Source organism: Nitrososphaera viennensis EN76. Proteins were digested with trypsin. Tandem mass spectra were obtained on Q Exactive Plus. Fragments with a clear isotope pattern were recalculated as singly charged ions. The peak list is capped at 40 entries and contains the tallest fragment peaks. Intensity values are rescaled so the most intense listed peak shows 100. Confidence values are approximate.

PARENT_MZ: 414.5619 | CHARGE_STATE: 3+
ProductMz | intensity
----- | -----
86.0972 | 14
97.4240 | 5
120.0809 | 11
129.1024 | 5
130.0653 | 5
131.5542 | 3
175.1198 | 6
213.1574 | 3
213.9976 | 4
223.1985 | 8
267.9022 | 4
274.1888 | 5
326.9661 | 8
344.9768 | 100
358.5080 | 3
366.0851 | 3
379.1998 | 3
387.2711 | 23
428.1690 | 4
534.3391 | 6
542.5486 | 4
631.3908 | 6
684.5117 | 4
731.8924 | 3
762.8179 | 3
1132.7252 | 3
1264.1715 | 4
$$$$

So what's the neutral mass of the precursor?
Subtract 1.00728 from the m/z and multiply the result by 3: 1240.664 Da.

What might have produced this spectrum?
TKYMSPFIVR
Est. probability: 99%

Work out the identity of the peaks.
ion	m/z
y3	387.2711
imm. L/I	86.0972
imm. F	120.0809
y5	631.3908
y4	534.3391
y1	175.1198
y2	274.1888

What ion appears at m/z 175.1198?
Ion: y1. m/z: 175.1198. Corresponds to the last residue (R), charge 1+.

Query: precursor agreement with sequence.
The m/z calculates to 414.5619, so the error is 0.0 ppm.